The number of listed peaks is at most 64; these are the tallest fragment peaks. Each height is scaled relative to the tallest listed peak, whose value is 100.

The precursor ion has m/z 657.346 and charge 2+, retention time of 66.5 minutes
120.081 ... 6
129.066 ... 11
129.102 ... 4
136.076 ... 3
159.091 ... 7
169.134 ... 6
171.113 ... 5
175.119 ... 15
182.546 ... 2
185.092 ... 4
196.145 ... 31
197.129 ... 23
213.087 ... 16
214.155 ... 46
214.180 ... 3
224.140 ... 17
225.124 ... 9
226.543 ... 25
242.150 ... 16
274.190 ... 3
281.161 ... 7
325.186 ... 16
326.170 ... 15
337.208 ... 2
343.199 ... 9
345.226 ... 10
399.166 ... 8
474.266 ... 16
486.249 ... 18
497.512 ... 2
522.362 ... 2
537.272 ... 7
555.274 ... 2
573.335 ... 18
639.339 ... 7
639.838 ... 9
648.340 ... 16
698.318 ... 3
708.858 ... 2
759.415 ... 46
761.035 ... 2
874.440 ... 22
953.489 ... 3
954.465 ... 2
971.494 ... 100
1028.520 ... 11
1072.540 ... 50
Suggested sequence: QITPDWVEAVR - 99%
Elemental formula: C59H92N16O18 | Share of listed intensity explained: 76% | Cleavages seen: 9 of 10 | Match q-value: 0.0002 | Stretches of unproven order: Q1-I2
Assigned peaks:
W immonium 159.091
internal-AV 171.113
y1 175.119
internal-PD-CO 185.092
internal-PD 213.087
a2 214.155
b2-H2O 224.140
b2-NH3 225.124
b2 242.150
y2 274.190
b3-H2O 325.186
b3-NH3 326.170
b3 343.199
y3 345.226
internal-PDW 399.166
y4 474.266
y8++ 486.249
b5-H2O 537.272
b5 555.274
y5 573.335
precursor-H2O++ 648.340
internal-PDWVEA 698.318
y6 759.415
y7 874.440
y8-H2O 953.489
y8-NH3 954.465
y8 971.494
y9 1072.540

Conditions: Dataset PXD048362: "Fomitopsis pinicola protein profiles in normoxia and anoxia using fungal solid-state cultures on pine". Species sampled: Fomitopsis pinicola. Protein cleavage by trypsin. For these measurements the instrument was Orbitrap Exploris 480.